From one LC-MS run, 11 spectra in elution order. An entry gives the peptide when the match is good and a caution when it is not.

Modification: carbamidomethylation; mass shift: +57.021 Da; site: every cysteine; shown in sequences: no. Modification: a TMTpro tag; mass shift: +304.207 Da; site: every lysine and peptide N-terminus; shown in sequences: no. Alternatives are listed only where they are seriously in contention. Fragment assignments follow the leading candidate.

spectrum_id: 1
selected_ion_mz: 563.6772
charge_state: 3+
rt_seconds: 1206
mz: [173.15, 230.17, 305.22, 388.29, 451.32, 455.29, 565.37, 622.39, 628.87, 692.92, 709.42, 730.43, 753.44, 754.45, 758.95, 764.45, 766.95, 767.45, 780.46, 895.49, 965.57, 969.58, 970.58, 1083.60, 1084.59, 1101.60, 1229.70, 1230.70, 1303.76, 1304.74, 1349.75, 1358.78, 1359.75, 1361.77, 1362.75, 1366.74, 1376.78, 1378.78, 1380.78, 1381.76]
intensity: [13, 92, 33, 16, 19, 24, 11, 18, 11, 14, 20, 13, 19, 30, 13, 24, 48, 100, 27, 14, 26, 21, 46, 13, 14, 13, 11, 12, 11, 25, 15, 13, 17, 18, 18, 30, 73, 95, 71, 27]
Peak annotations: y1+ at 451.32 | y2+ at 565.37 | y3+ at 622.39 | y4+ at 709.42 | y5+ at 780.46 | y6+ at 895.49 | b3++ at 455.29 | tag ion at 305.22
Suggested sequence: GKDASGNK
Match confidence: 90%
Lower-ranked matches: none
Precursor mass error: +3.5 ppm | Cleavages seen: 6 of 7 | Protein: Phosphoglycerate kinase 1 (Pgk1, P09411) | Protein's organism: Mus musculus | Neutral mass: 1688.010 Da

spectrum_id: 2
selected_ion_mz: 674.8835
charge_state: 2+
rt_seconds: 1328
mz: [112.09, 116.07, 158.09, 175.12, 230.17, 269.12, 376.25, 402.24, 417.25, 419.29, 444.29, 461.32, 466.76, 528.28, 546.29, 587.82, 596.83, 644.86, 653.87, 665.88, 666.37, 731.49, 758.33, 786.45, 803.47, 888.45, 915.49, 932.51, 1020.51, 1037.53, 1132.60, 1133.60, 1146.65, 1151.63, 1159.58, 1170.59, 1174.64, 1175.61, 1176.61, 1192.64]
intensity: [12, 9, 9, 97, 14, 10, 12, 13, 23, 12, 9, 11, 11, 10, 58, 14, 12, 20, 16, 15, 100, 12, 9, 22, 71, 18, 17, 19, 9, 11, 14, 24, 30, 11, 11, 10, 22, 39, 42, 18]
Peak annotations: y1+ at 175.12 | y3+ at 417.25 | y4+ at 546.29 | y7+ at 888.45 | b1+ at 461.32 | b4+ at 803.47 | b4++ at 402.24 | b5+ at 932.51 | b5++ at 466.76 | b7+ at 1174.64 | b7++ at 587.82 | y1-NH3+ at 158.09 | y4-H2O+ at 528.28 | y6-NH3+ at 758.33 | b4-NH3+ at 786.45 | b5-NH3+ at 915.49 | a7+ at 1146.65 | p-H2O++ at 665.88 | p-NH3++ at 666.37 | R-NH3 immonium at 112.09
Suggested sequence: RINDEIER
Match confidence: 95%
Lower-ranked matches: none
Precursor mass error: +6.9 ppm | Cleavages seen: 4 of 7 | Protein: Guanine nucleotide-binding protein G(q) subunit alpha (Gnaq, P21279) | Protein's organism: Mus musculus | Neutral mass: 1347.752 Da

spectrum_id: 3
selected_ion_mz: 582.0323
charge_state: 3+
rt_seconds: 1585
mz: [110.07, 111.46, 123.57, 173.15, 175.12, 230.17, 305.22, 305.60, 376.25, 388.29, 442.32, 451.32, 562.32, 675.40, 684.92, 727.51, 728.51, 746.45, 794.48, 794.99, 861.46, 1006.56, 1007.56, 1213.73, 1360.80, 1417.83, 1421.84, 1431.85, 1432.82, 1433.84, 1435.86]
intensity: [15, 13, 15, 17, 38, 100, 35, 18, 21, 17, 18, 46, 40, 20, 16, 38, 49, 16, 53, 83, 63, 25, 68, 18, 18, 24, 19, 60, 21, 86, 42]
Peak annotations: y1+ at 451.32 | y2++ at 442.32 | y7++ at 684.92 | b1+ at 376.25 | b3+ at 562.32 | b4+ at 675.40 | b5+ at 746.45 | b6+ at 861.46 | tag ion at 305.22
Suggested sequence: AGELADKK
Match confidence: 99%
Lower-ranked matches: none
Precursor mass error: +2.2 ppm | Cleavages seen: 6 of 7 | Protein: Probable ATP-dependent RNA helicase DDX23 (Ddx23, D3Z0M9) | Protein's organism: Mus musculus | Neutral mass: 1743.075 Da

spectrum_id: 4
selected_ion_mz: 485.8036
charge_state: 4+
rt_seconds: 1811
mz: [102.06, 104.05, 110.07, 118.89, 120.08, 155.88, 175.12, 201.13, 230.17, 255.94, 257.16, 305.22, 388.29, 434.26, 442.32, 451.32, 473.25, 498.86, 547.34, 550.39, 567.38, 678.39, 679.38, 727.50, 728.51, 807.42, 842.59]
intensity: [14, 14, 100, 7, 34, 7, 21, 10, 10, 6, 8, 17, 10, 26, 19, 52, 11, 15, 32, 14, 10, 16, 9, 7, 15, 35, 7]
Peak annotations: y1+ at 451.32 | y2++ at 442.32 | y3++ at 498.86 | y4++ at 567.38 | b1+ at 434.26 | b2+ at 547.34 | b3+ at 678.39 | b4+ at 807.42 | E immonium at 102.06 | M immonium at 104.05 | H immonium at 110.07 | tag ion at 305.22
Suggested sequence: EIMEHIKK
Match confidence: 99%
Lower-ranked matches: none
Precursor mass error: +5.5 ppm | Cleavages seen: 7 of 7 | Protein: Small ribosomal subunit protein mS25 (Mrps25, Q9D125) | Protein's organism: Mus musculus | Neutral mass: 1939.185 Da

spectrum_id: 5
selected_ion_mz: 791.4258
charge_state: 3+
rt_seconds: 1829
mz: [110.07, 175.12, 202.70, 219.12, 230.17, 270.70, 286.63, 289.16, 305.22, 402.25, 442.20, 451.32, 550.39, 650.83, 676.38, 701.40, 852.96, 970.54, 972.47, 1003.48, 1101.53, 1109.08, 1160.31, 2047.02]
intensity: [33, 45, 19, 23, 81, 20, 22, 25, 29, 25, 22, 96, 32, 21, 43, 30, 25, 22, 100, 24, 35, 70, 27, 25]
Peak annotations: y1+ at 175.12 | y2+ at 289.16 | y3+ at 402.25 | y8+ at 972.47 | y9+ at 1101.53 | b3+ at 676.38 | internal-EPTN at 442.20 | tag ion at 305.22
Suggested sequence: EELYKEPTNEELNR
Match confidence: 90%
Lower-ranked matches: none
Precursor mass error: +1.7 ppm | Cleavages seen: 6 of 13 | Protein: Nucleolar protein 6 (Nol6, Q8R5K4) | Protein's organism: Mus musculus | Neutral mass: 2371.256 Da

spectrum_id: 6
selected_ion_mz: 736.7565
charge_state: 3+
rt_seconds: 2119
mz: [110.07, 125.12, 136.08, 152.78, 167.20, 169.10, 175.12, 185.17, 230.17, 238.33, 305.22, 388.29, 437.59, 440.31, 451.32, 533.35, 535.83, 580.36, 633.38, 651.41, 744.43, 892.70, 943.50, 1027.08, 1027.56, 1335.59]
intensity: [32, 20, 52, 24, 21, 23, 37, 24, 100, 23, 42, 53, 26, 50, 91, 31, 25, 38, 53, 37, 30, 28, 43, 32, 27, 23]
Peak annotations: y1+ at 451.32 | y2+ at 580.36 | y3+ at 651.41 | y5+ at 943.50 | b3++ at 440.31 | b4++ at 533.35 | b6++ at 633.38 | Y immonium at 136.08 | tag ion at 305.22
Suggested sequence: KAAWAEYEAEK
Match confidence: 99%
Lower-ranked matches: none
Precursor mass error: +3.1 ppm | Cleavages seen: 6 of 10 | Protein: Transcriptional regulator ATRX (Atrx, Q61687) | Protein's organism: Mus musculus | Neutral mass: 2207.248 Da

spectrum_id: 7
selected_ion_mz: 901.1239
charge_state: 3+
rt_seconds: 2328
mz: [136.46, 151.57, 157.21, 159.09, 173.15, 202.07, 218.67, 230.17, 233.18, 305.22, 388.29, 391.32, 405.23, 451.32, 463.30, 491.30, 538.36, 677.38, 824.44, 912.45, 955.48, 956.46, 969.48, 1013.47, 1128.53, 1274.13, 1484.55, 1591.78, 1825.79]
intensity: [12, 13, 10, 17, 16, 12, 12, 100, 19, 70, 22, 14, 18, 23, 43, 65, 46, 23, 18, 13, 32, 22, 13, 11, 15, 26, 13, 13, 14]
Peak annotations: y1+ at 451.32 | y2+ at 538.36 | y6+ at 824.44 | y9+ at 1128.53 | b1+ at 491.30 | b2+ at 677.38 | b4+ at 955.48 | a1+ at 463.30 | W immonium at 159.09 | tag ion at 305.22
Suggested sequence: WWYDKGECGSGGGDSK
Match confidence: 90%
Lower-ranked matches: none
Precursor mass error: +2.8 ppm | Cleavages seen: 7 of 15 | Neutral mass: 2700.350 Da

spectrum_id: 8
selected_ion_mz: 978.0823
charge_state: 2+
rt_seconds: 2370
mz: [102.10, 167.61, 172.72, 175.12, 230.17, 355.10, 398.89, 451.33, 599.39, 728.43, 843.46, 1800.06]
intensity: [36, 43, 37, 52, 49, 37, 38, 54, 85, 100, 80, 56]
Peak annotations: y1+ at 175.12 | y5+ at 599.39 | y6+ at 728.43 | y7+ at 843.46
Suggested sequence: KIFDDEPTIIR
Match confidence: 90%
Lower-ranked matches: none
Precursor mass error: +5.9 ppm | Cleavages seen: 4 of 10 | Protein: UMP-CMP kinase 2, mitochondrial (Cmpk2, Q3U5Q7) | Protein's organism: Mus musculus | Neutral mass: 1954.150 Da

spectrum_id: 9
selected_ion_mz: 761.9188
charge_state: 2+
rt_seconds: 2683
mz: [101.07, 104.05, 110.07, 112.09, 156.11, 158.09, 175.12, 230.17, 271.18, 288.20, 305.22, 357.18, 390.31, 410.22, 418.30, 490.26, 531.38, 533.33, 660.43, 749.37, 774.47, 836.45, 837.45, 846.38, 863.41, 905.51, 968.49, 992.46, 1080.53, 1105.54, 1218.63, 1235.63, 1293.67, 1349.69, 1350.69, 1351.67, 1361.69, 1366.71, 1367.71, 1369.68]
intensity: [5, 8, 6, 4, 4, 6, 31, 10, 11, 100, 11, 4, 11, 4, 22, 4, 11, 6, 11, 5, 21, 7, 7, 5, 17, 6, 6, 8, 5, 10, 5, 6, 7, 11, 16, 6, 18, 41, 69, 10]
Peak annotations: y1+ at 175.12 | y2+ at 288.20 | y4+ at 490.26 | y6+ at 749.37 | y7+ at 863.41 | y8+ at 992.46 | y9+ at 1105.54 | b1+ at 418.30 | b2+ at 531.38 | b3+ at 660.43 | b4+ at 774.47 | b5+ at 905.51 | b8+ at 1235.63 | y1-NH3+ at 158.09 | y2-NH3+ at 271.18 | y7-NH3+ at 846.38 | a1+ at 390.31 | internal-LEN at 357.18 | Q immonium at 101.07 | M immonium at 104.05 | R-NH3 immonium at 112.09 | tag ion at 305.22
Suggested sequence: LLENMQSDLR
Match confidence: 99%
Lower-ranked matches: none
Precursor mass error: +5.6 ppm | Cleavages seen: 8 of 9 | Protein: Protein MON2 homolog (Mon2, Q80TL7) | Protein's organism: Mus musculus | Neutral mass: 1521.823 Da

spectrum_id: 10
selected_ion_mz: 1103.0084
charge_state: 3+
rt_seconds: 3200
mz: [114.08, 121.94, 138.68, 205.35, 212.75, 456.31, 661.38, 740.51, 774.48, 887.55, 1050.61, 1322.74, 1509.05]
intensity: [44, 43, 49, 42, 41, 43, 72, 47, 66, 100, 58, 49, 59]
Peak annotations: b3+ at 661.38 | b4+ at 774.48 | b5+ at 887.55 | b6+ at 1050.61
Suggested sequence: LNEILYPPLKQEQVQVLIEK
Match confidence: 60%
Lower-ranked matches: none
Neutral mass: 3306.003 Da

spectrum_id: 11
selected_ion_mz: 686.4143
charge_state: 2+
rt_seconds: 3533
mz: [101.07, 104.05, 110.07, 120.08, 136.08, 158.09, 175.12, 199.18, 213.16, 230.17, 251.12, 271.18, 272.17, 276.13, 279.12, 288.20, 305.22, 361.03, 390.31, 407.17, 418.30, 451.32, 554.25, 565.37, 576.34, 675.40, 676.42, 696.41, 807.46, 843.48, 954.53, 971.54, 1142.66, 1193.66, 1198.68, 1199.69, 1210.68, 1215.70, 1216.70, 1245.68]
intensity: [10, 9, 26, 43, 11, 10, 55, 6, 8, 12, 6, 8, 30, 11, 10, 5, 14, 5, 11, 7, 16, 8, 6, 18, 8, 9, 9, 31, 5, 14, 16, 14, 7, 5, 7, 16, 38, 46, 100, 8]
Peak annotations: y1+ at 175.12 | y2+ at 288.20 | y5+ at 676.42 | y6+ at 807.46 | y7+ at 954.53 | b1+ at 418.30 | b2+ at 565.37 | b3+ at 696.41 | b4+ at 843.48 | b5+ at 971.54 | y1-NH3+ at 158.09 | y2-NH3+ at 271.18 | a1+ at 390.31 | internal-MFQ at 407.17 | internal-FMFQ at 554.25 | Q immonium at 101.07 | M immonium at 104.05 | F immonium at 120.08 | tag ion at 305.22
Suggested sequence: IFMFQLLR
Match confidence: 98%
Lower-ranked matches: none
Precursor mass error: +5.2 ppm | Cleavages seen: 7 of 7 | Neutral mass: 1370.814 Da

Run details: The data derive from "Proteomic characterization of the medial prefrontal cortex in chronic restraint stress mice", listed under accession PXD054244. The sample was taken from Mus musculus. Experimental condition: material: medial prefrontal cortex. The proteins underwent trypsin digestion. The mass spectrometer was Orbitrap Fusion Lumos.